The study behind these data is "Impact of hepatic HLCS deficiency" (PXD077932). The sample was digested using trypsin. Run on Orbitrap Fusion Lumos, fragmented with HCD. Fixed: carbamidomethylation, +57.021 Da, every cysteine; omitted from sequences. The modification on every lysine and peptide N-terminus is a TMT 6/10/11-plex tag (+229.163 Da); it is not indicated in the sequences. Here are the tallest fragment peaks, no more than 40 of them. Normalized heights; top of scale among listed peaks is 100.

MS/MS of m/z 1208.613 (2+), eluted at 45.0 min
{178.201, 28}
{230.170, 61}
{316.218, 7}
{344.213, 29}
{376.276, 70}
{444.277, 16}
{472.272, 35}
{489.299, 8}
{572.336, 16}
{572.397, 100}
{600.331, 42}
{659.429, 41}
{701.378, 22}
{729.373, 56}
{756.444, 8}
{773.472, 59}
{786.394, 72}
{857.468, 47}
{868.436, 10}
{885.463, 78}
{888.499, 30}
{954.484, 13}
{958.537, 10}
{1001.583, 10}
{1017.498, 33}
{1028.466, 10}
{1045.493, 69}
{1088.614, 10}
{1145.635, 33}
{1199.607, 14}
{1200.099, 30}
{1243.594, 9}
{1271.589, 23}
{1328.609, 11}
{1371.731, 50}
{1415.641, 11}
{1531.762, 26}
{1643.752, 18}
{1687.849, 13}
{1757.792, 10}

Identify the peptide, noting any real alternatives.
- NQQEGVCPEGSIDNSPVK, probability 0.99

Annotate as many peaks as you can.
ion	m/z
tag ion	230.170
a1	316.218
b1	344.213
y1	376.276
a2	444.277
b2	472.272
a3	572.336
y3	572.397
b3	600.331
y4	659.429
a4	701.378
b4	729.373
y5-17	756.444
y5	773.472
b5	786.394
a6	857.468
b6-17	868.436
b6	885.463
y6	888.499
y7	1001.583
a7	1017.498
b7-17	1028.466
b7	1045.493
y8	1088.614
y9	1145.635
parent-18(2+)	1199.607
parent-17(2+)	1200.099
a9	1243.594
b9	1271.589
b10	1328.609
y11	1371.731
b11	1415.641
y12	1531.762
b13	1643.752
y14	1687.849
b14	1757.792

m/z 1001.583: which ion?
What appears at m/z 1001.583 is y7, namely the last 7 residues (IDNSPVK), charge 1+.

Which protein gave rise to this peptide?
Serotransferrin (Tf, Q921I1), residues 344 to 361.

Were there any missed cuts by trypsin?
Missed cleavages: none.

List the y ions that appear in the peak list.
y1, y3, y4, y5, y6, y7, y8, y9, y11, y12 and y14.